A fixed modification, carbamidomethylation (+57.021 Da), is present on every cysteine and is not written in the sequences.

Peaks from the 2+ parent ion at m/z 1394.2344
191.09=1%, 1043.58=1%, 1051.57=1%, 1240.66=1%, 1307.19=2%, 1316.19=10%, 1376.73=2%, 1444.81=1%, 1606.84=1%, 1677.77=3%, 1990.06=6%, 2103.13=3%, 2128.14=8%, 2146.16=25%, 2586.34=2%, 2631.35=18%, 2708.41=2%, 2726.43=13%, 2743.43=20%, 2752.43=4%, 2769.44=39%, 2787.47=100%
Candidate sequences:
  PLSTGADAPTFERPGFTFRPLAVPSR - low, 60%
Precursor neutral mass: 2786.454 Da
Explained peaks:
| m/z | ion |
|---|---|
| 1307.19 | b(25)++ |
| 1444.81 | y(13) |
| 2128.14 | y(19)-H2O |
| 2146.16 | y(19) |
| 2787.47 | p |

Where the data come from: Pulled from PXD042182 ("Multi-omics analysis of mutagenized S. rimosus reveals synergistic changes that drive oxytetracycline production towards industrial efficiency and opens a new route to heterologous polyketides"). The sample originates from Streptomyces rimosus subsp. rimosus. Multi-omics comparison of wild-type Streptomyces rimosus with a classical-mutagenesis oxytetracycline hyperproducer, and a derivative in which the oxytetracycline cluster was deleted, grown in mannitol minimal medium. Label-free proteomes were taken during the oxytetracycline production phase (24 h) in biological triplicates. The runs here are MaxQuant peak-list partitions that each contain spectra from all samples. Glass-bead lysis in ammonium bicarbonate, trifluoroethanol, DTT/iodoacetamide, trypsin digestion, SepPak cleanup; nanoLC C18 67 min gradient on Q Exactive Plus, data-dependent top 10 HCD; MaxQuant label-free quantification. Recorded for this sample: material: cells. The protease used was trypsin. Where isotope peaks gave a fragment's charge, it was converted to its singly charged m/z.